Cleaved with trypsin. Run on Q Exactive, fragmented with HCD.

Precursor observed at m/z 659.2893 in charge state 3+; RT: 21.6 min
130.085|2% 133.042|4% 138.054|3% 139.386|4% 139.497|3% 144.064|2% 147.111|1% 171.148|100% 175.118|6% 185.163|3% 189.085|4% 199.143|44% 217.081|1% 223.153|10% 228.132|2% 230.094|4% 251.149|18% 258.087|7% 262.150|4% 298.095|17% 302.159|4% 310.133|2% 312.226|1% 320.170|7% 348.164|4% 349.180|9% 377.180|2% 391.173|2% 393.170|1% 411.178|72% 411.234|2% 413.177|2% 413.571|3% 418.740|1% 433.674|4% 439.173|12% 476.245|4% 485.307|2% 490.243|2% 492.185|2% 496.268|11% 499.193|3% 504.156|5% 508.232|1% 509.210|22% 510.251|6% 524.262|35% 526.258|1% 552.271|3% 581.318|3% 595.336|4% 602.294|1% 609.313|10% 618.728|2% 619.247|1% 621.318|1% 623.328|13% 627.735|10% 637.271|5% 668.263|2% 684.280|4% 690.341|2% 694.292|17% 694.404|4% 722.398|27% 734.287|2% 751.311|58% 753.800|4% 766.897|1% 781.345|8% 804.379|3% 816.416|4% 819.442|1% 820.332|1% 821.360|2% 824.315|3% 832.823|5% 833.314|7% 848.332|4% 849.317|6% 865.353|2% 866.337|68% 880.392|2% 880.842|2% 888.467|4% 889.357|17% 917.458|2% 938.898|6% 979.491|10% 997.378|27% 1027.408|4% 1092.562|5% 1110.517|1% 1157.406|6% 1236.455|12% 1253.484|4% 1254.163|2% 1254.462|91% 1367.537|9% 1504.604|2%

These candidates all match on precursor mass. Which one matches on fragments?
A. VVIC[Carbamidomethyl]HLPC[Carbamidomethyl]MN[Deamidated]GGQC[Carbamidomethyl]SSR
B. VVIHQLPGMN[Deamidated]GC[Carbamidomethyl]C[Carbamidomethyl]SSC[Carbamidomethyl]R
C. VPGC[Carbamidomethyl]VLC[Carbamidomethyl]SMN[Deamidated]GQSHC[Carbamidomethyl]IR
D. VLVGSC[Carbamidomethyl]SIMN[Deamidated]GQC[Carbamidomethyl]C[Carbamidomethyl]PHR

A, that is, VVIC[Carbamidomethyl]HLPC[Carbamidomethyl]MN[Deamidated]GGQC[Carbamidomethyl]SSR. Match counts for b and y ions: 28 for A, 8 for B, 2 for C and 6 for D.

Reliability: 99%
Marked peaks:
175.118 → y1
262.150 → y2
349.180 → y3
509.210 → y4
637.271 → y5
694.292 → y6
751.311 → y7
866.337 → y8
433.674 → y8^2+
997.378 → y9
499.193 → y9^2+
1157.406 → y10
1254.462 → y11
627.735 → y11^2+
1367.537 → y12
684.280 → y12^2+
1504.604 → y13
832.823 → y14^2+
889.357 → y15^2+
938.898 → y16^2+
199.143 → b2
312.226 → b3
609.313 → b5
722.398 → b6
819.442 → b7
979.491 → b8
490.243 → b8^2+
1110.517 → b9
492.185 → y4-NH3
310.133 → y5-H2O^2+
734.287 → y7-NH3
848.332 → y8-H2O
849.317 → y8-NH3
1236.455 → y11-H2O
618.728 → y11-H2O^2+
824.315 → y14-NH3^2+
880.842 → y15-NH3^2+
171.148 → a2
581.318 → a5
694.404 → a6
223.153 → HL-CO internal
251.149 → HL internal
298.095 → C[Carbamidomethyl]H internal
411.178 → IC[Carbamidomethyl]H internal
504.156 → PC[Carbamidomethyl]MN[Deamidated] internal
508.232 → C[Carbamidomethyl]HLP internal
524.262 → IC[Carbamidomethyl]HL internal
133.042 → immonium C(cam)